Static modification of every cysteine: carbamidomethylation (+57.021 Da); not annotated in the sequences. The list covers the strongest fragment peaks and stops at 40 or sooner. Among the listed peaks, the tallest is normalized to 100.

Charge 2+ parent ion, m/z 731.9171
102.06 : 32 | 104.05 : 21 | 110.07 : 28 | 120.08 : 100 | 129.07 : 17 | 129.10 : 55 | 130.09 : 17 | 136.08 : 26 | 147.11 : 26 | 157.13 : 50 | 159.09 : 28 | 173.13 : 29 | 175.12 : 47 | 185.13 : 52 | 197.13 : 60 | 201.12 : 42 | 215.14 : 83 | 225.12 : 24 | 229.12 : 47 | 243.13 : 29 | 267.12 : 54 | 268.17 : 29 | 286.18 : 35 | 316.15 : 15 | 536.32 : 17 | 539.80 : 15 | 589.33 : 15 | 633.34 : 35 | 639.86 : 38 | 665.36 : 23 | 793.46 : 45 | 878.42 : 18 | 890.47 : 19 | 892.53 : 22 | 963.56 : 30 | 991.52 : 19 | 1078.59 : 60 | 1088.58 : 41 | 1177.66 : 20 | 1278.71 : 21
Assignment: ALTVDAVKEFLTR
How sure: 99%
Close rivals: -
Modifications: none
Chemical formula: C66H111N17O20
Calculated monoisotopic mass: 1461.8191 Da
Mass error: +0.4 ppm
Matched intensity: 63%
Bonds covered: 9 of 12
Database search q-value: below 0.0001
From protein: Teichoic acid biosynthesis protein (MXAN_1404, Q1DCG2)
Protein's organism: Myxococcus xanthus
Precursor neutral mass: 1461.820 Da
Order not shown by the fragments: A1-L2, F10-T12
Peak assignments:
- y1 +R, 175.12
- y4 +FLT, 536.32
- y5 +E, 665.36
- y6 +K, 793.46
- y7 +V, 892.53
- y8 +A, 963.56
- y9 +D, 1078.59
- y9 2+, 539.80
- y10 +V, 1177.66
- y10 2+, 589.33
- y11 +T, 1278.71
- y11 2+, 639.86
- b2 +AL, 185.13
- b3 +T, 286.18
- b3-H2O, 268.17
- a2, 157.13
- internal TV-CO, 173.13
- internal LT-H2O, 197.13
- internal TV, 201.12
- internal LT, 215.14
- internal TVD, 316.15
- imm E, 102.06
- imm F, 120.08

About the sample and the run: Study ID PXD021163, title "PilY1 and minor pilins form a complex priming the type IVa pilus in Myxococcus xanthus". The sample analysed here came from Myxococcus xanthus DK 1622. Conditions of this sample: strain: DK1622 derivative. For digestion, trypsin was used. These spectra were measured on Q Exactive.